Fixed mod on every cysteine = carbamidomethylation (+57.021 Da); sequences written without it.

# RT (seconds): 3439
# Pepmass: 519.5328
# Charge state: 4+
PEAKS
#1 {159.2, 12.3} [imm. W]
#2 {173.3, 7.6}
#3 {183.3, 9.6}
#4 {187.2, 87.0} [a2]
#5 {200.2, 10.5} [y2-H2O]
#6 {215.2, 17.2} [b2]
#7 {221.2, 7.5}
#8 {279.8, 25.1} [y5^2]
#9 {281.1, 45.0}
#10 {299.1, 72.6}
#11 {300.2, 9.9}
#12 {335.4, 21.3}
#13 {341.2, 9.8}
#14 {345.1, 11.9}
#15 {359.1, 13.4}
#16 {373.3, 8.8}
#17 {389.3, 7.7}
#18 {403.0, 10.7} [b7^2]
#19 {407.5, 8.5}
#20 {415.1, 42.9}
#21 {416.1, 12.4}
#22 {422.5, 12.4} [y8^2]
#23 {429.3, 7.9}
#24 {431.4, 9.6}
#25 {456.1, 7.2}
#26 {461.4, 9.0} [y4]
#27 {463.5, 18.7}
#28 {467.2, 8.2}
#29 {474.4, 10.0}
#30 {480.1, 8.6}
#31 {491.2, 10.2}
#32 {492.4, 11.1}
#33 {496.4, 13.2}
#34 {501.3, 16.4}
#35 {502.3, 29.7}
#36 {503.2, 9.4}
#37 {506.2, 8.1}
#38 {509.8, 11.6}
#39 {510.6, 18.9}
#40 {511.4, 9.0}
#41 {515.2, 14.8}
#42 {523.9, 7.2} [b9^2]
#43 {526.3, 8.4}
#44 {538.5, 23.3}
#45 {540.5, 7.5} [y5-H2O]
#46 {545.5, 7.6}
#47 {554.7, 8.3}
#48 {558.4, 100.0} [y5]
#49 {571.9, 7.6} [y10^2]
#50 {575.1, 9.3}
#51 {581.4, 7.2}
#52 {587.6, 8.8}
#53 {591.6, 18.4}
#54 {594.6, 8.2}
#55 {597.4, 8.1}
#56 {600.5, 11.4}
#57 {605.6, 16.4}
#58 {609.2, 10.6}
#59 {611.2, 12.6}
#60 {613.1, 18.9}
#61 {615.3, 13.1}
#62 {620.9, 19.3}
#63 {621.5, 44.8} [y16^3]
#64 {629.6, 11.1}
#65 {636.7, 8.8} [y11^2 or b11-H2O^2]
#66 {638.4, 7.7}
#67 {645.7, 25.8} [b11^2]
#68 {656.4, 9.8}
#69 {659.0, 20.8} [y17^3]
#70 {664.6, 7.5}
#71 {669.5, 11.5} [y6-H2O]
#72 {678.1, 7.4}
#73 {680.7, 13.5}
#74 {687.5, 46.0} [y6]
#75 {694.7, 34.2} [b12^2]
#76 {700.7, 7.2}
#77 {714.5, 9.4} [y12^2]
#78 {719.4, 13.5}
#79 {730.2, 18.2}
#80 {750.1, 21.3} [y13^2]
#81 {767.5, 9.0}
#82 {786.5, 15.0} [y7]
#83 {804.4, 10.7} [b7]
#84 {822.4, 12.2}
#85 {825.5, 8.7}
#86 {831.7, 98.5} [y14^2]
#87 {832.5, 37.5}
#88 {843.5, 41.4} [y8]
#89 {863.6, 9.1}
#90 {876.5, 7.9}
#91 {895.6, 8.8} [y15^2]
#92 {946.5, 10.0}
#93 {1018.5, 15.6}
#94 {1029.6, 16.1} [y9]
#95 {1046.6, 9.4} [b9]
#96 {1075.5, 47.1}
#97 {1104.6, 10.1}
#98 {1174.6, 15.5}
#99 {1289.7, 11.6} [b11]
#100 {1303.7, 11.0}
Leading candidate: TIAQYAREIWGVEPSRAK
ID confidence: secure
Mods: none; Intensity explained: 42%; Backbone bonds with an ion: 14 of 17; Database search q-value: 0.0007; Taxon: Pogona vitticeps; Residues the ladder does not order: S15-K18

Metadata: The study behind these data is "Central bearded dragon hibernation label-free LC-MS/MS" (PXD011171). The sample was obtained from Pogona vitticeps. Digestion was done with trypsin. Analysis was carried out on Orbitrap Fusion Lumos. Low-resolution MS/MS; allow 0.5 m/z on fragment masses.